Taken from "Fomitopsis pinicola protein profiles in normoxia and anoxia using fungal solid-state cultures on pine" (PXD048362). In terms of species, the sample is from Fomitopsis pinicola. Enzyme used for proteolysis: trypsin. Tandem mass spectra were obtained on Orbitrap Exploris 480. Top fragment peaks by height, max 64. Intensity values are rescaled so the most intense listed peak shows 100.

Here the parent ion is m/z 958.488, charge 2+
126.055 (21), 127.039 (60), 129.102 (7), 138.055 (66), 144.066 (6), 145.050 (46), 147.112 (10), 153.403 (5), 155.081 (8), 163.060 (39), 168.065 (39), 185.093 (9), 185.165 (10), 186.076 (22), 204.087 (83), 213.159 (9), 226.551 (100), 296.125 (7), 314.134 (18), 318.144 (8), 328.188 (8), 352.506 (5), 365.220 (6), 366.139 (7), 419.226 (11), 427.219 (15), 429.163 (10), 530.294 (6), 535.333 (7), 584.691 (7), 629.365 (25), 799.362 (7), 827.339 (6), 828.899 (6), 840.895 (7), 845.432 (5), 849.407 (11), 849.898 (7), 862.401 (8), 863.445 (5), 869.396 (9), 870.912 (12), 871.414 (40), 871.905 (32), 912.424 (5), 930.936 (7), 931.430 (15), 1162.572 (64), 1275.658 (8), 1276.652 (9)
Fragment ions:
129.102 → y1-H2O
147.112 → y1
185.165 → a2
213.159 → b2
328.188 → b3
365.220 → y3
535.333 → y5
863.445 → y8
1162.572 → y11
1275.658 → y12
1276.652 → y12+i
Best candidate: VLDPSELPSDQEAGIAFK
Posterior probability: 90%
Competing matches: none in contention
Modified residues: none | Theoretical neutral mass: 1914.9575 Da | Explained intensity: 15% | Measured neutral mass: 1914.961 Da